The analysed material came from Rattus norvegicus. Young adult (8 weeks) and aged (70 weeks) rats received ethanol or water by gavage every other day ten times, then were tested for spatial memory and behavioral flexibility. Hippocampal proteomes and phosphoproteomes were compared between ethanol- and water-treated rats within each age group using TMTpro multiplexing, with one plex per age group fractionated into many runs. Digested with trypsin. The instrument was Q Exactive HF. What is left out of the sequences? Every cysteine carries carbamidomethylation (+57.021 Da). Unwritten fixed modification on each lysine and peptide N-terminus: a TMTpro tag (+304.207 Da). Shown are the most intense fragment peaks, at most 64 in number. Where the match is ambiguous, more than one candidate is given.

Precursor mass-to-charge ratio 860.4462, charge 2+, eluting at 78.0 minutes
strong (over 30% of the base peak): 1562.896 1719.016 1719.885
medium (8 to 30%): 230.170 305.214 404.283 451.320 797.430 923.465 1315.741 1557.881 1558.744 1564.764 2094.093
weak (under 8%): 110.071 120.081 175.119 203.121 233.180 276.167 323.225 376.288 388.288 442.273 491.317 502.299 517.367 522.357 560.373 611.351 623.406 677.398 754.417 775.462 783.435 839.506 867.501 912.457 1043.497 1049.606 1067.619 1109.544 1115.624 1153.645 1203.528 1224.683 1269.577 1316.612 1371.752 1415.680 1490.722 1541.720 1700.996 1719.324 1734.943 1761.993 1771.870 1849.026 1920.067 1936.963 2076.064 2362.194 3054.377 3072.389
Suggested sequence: VLCMDWCK
ID confidence: very high, 99%
PTMs: only the fixed ones | Molecular formula: C63[13C]14H124N14[15N]4O19S3 | Backbone bonds with an ion: 7 of 7 | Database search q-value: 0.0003 | Protein: Guanine nucleotide-binding protein subunit beta-5 (Gnb5, P62882) | Protein positions: 66-73 | Organism: Rattus norvegicus
Explained peaks: 1719.89 precursor | 404.28 b1 | 923.47 b5 | 797.43 y3 | 451.32 y1 | 305.21 cleaved tag | 1316.61 y7 | 376.29 a1 | 611.35 y2 | 1203.53 y6 | 517.37 b2 | 912.46 y4 | 1109.54 b6 | 677.40 b3 | 1043.50 y5 | 1269.58 b7